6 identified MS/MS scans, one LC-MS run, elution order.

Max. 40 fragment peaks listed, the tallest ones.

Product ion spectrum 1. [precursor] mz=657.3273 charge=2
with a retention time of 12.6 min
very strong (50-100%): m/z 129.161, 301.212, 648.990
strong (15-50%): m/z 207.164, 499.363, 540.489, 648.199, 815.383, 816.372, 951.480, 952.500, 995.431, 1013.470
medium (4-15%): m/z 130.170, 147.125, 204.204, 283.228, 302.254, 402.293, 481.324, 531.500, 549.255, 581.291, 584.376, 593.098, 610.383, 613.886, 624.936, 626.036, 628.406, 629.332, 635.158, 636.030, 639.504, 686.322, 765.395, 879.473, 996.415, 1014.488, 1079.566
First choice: SFKGEHEPTPGK [probable, 90%]
Precursor error: -0.9 ppm
Order not fixed by the main ion series: S1-F2, K3-E5, P8-T9, P10-K12
Labelled peaks: b7 = 815.383; b9 = 1013.470; y7 = 765.395; b6 = 686.322; y10 = 1079.566

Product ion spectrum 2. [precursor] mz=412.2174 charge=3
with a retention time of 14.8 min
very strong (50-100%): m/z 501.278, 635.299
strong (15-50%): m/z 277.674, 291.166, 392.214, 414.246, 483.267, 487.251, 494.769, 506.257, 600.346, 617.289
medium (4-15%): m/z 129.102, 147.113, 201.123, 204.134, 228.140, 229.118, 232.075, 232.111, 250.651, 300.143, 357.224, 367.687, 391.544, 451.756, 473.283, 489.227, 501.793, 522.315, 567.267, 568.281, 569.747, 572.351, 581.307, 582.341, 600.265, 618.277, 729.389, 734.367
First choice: RSLGSVENTSGK [secure, 99%]
Precursor error: -0.8 ppm
Order not fixed by the main ion series: R1-L3
Labelled peaks: b5 = 501.278; y6 = 635.299; y5 = 506.257; b6 = 600.346; b5-H2O = 483.267; y6-H2O = 617.289; y10-H2O(2+) = 487.251; b4 = 414.246; y3 = 291.166; y4 = 392.214; a6 = 572.351; y6-NH3 = 618.277; y2 = 204.134; y1-H2O = 129.102; y5-NH3 = 489.227; b7 = 729.389; a5 = 473.283; y7 = 734.367; b3 = 357.224; internal VE = 229.118; b6-H2O = 582.341; y7(2+) = 367.687; y1 = 147.113; internal SL = 201.123

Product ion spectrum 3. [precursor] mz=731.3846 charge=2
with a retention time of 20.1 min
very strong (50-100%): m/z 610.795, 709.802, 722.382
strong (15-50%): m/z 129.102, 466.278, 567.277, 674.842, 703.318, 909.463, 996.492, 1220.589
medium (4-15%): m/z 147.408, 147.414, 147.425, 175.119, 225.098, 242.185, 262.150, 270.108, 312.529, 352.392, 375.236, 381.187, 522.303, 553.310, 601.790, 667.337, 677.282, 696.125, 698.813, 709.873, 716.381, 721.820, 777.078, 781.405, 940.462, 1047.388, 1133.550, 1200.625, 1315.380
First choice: IKSHSQC[Carbamidomethyl]VFISR [secure, 99%]
Precursor error: -0.8 ppm
Order not fixed by the main ion series: C7-V8
Labelled peaks: y10(2+) = 610.795; prec-H2O(2+) = 722.382; y8 = 996.492; y10 = 1220.589; y11(2+) = 674.842; y9(2+) = 567.277; b4 = 466.278; y7 = 909.463; y10-H2O(2+) = 601.790; y4 = 522.303; y2 = 262.150; y9 = 1133.550; b2 = 242.185; b8 = 940.462; b10 = 1200.625; y1 = 175.119; y3 = 375.236; y6 = 781.405; internal SH = 225.098; b5 = 553.310

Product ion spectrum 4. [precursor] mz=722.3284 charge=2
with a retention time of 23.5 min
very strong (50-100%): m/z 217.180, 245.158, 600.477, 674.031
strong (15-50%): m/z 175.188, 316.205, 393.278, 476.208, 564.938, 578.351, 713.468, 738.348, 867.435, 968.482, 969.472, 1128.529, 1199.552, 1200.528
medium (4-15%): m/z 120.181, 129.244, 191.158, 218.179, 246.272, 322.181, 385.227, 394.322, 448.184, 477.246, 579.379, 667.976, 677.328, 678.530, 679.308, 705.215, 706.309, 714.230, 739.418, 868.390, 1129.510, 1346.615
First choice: PFAC[Carbamidomethyl]TEC[Carbamidomethyl]GKAFR [probable, 90%]
Precursor error: -0.9 ppm
Order not fixed by the main ion series: A3-C7, G8-A10, F11-R12
Labelled peaks: y10 = 1199.552; y5 = 578.351; y2 = 322.181; y11 = 1346.615

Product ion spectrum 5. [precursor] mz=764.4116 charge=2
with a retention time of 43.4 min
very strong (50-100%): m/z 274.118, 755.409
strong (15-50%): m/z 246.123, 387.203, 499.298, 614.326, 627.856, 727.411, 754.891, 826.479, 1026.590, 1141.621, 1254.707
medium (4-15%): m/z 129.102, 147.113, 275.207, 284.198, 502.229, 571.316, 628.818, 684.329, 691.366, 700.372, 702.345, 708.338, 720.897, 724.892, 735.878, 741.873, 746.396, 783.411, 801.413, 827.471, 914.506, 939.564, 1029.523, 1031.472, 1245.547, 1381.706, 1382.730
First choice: SWLDSLVLDSHKK [secure, 99%]
Precursor error: -0.4 ppm
Order not fixed by the main ion series: S10-H11
Labelled peaks: prec-H2O(2+) = 755.409; b2 = 274.118; y7 = 826.479; y11(2+) = 627.856; y10 = 1141.621; y6 = 727.411; y4 = 499.298; y11 = 1254.707; a2 = 246.123; y9 = 1026.590; y5 = 614.326; b3 = 387.203; b4 = 502.229; b7 = 801.413; b9 = 1029.523; y1-H2O = 129.102; y8 = 939.564; b12 = 1381.706; y1 = 147.113; b6 = 702.345; b6-H2O = 684.329; b12(2+) = 691.366; b7-H2O = 783.411; b8 = 914.506; y2 = 275.207; y12(2+) = 720.897; y10(2+) = 571.316

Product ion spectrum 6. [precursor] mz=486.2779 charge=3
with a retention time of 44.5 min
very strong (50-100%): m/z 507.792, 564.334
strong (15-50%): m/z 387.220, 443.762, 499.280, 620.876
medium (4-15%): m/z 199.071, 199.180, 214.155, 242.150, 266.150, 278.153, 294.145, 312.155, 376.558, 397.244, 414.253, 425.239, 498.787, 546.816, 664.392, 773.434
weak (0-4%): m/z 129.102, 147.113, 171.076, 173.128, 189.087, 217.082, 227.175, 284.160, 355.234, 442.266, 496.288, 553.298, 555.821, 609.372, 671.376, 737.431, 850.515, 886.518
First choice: ESLLQIPRIEMK [secure, 99%]
Precursor error: -0.0 ppm
Order not fixed by the main ion series: P7-E10
Labelled peaks: y8(2+) = 507.792; y9(2+) = 564.334; y7(2+) = 443.762; y8-NH3(2+) = 499.280; y10(2+) = 620.876; y6(2+) = 387.220; y2 = 278.153; y6 = 773.434; y8-H2O(2+) = 498.787; internal LQ = 242.150; b4-H2O = 425.239; b3-H2O = 312.155; y11(2+) = 664.392; y10(3+) = 414.253; b2-H2O = 199.071; y9(3+) = 376.558; internal LQ-CO = 214.155; internal LL-CO = 199.180; y1 = 147.113; a2 = 189.087; b2 = 217.082; internal LL = 227.175; y1-H2O = 129.102; b5-H2O = 553.298; y7 = 886.518; internal LLQ = 355.234; internal PRIE = 496.288; y9-NH3(2+) = 555.821; internal SLLQ = 442.266

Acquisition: Sample conditions: run type: standard. Fragmentation type: HCD. The peptides are synthetic standards.